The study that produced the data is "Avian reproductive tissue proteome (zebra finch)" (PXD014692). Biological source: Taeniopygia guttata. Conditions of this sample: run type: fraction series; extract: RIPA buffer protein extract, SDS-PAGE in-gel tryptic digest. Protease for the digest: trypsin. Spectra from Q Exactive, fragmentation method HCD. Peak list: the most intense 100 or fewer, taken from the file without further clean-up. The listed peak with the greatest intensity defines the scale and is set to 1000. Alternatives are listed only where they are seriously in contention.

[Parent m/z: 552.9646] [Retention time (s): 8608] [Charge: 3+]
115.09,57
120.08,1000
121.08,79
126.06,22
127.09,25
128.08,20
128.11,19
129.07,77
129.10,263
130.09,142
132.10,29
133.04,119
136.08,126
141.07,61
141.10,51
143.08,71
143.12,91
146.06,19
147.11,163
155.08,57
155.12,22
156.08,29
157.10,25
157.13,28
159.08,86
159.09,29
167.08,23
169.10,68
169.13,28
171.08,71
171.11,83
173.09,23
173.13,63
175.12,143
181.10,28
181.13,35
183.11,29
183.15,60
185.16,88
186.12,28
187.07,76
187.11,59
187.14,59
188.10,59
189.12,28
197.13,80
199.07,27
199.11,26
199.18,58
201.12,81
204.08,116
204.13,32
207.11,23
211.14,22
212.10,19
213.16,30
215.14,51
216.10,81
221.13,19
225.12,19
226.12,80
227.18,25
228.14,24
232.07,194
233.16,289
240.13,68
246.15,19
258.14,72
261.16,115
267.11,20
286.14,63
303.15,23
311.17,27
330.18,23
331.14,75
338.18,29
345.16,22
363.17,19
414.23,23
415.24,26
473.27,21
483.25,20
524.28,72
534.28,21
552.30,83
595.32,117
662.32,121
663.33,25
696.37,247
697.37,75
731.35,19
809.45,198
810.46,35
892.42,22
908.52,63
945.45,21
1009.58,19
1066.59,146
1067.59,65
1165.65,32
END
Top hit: FLC(cam)AVGTVLTAK(cm)YR (prob. 75%)
Measured neutral mass: 1655.872 Da
Assignments: F immonium = 120.08, a_2 = 233.16, y_5 = 696.37, y_6 = 809.45, y_9 = 1066.59, y_1 = 175.12, Y immonium = 136.08, C(cam) immonium = 133.04, y_4 = 595.32, b_2 = 261.16, F immonium iso1 = 121.08, internal C(cam)AV = 331.14, y_5 iso1 = 697.37, internal VGT = 258.14, y_3 = 524.28, internal VGT-H2O = 240.13, y_7 = 908.52, y_10 = 1165.65, y_2 = 338.18, internal AVG = 228.14, internal LC(cam)A = 345.16, y_8 = 1009.58, b_7-H2O = 731.35